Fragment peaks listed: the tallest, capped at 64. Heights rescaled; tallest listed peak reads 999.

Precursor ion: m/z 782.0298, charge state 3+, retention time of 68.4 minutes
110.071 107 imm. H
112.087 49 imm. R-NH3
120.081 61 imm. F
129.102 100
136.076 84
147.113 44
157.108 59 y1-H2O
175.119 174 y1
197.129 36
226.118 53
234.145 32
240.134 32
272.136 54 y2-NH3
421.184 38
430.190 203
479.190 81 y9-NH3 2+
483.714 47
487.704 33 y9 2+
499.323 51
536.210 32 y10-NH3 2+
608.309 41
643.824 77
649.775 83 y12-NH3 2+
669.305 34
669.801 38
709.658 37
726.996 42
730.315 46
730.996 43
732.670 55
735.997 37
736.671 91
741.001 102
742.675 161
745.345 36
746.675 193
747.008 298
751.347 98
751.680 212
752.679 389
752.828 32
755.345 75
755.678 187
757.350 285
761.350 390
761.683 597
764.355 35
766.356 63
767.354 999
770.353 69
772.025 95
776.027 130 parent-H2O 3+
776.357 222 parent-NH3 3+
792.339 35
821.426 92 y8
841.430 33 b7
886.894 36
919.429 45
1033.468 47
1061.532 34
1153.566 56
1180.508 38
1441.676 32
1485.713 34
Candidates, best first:
* RLTGFHETSNINDFSAGVANR, carrying a calcium ion in place of two protons (+37.947 Da) at an undetermined site (low)

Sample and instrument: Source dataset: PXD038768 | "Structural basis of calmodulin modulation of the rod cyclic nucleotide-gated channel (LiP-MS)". The sample under study is from Bos taurus. Recorded for this sample: material: rod outer segment membranes. Protease for the digest: trypsin. Spectra were recorded on Orbitrap Exploris 480 using HCD fragmentation.